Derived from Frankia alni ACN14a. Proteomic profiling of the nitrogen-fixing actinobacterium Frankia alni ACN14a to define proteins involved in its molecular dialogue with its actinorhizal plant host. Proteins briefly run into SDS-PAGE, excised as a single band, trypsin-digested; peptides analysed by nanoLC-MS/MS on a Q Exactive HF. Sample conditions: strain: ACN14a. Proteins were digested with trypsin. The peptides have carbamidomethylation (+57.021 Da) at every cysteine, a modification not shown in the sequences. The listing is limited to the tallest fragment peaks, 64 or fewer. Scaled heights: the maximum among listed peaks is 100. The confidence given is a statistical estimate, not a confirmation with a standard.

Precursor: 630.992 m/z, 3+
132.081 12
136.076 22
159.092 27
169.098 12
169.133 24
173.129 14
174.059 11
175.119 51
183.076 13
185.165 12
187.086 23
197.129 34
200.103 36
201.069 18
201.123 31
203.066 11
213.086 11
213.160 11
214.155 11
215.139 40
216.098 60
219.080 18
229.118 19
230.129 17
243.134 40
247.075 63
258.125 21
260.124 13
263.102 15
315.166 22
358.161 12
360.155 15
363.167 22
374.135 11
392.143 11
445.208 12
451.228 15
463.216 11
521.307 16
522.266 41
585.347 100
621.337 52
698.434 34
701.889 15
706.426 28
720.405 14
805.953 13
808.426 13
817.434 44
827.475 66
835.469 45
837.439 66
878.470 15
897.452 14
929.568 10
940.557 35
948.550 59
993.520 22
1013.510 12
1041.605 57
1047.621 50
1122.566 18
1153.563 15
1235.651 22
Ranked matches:
* AWLERELDGTVVAFER | 99%
Matched intensity: 22%; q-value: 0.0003; Protein match: Aminoglycoside phosphotransferase (FRAAL4065, Q0RIG2)
Interpreted peaks: 159.092 imm(W) | 175.119 y1 | 230.129 a2 | 258.125 b2 | 358.161 internal ELD | 451.228 y3 | 522.266 y4 | 621.337 y5 | 720.405 y6 | 808.426 y14-H2O++ | 817.434 y14++ | 878.470 y8 | 1013.510 b8 | 1153.563 b10-H2O | 1235.651 y11
Looks chimeric with: SQVLETVALFR [z=2] - 216.098 b2 | 315.166 b3 | 706.426 y6 | 835.469 y7 | 948.550 y8 | 1047.621 y9